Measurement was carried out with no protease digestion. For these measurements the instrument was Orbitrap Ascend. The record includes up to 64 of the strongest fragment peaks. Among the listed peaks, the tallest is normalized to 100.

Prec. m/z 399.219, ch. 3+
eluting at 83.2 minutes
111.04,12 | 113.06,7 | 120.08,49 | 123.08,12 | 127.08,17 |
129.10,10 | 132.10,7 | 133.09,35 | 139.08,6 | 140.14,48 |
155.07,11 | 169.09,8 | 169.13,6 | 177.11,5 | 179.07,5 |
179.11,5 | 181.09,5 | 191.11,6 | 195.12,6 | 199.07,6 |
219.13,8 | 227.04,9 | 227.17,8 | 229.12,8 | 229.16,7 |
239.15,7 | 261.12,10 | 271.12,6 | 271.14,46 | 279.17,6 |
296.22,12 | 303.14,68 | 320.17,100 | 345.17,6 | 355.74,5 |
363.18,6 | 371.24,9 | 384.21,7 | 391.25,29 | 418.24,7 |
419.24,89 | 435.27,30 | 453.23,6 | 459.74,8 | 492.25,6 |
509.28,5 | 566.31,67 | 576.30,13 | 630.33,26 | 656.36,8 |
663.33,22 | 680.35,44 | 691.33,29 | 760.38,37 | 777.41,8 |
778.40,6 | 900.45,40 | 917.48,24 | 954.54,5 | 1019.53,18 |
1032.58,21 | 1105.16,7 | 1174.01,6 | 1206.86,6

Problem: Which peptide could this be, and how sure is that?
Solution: YRVPNMRFL 0.99

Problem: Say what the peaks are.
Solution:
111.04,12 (?) | 113.06,7 (?) | 120.08,49 (F immonium) | 123.08,12 (?) | 127.08,17 (?) |
129.10,10 (?) | 132.10,7 (y1) | 133.09,35 (?) | 139.08,6 (?) | 140.14,48 (?) |
155.07,11 (?) | 169.09,8 (?) | 169.13,6 (?) | 177.11,5 (?) | 179.07,5 (?) |
179.11,5 (?) | 181.09,5 (?) | 191.11,6 (?) | 195.12,6 (?) | 199.07,6 (?) |
219.13,8 (?) | 227.04,9 (?) | 227.17,8 (?) | 229.12,8 (?) | 229.16,7 (?) |
239.15,7 (?) | 261.12,10 (?) | 271.12,6 (?) | 271.14,46 (?) | 279.17,6 (y2) |
296.22,12 (?) | 303.14,68 (b2-NH3) | 320.17,100 (b2) | 345.17,6 (?) | 355.74,5 (?) |
363.18,6 (?) | 371.24,9 (?) | 384.21,7 (?) | 391.25,29 (a3) | 418.24,7 (y3-NH3) |
419.24,89 (b3) | 435.27,30 (y3) | 453.23,6 (?) | 459.74,8 (?) | 492.25,6 (?) |
509.28,5 (?) | 566.31,67 (y4) | 576.30,13 (?) | 630.33,26 (b5) | 656.36,8 (?) |
663.33,22 (y5-NH3) | 680.35,44 (y5) | 691.33,29 (?) | 760.38,37 (y6-NH3) | 777.41,8 (y6) |
778.40,6 (?) | 900.45,40 (b7-NH3) | 917.48,24 (b7) | 954.54,5 (?) | 1019.53,18 (?) |
1032.58,21 (y8) | 1105.16,7 (?) | 1174.01,6 (?) | 1206.86,6 (?)

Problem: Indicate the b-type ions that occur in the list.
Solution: b2, b3, b5 and b7.

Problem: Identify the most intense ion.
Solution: m/z 320.17 corresponds to b2, i.e. the first 2 residues (YR), charge 1+.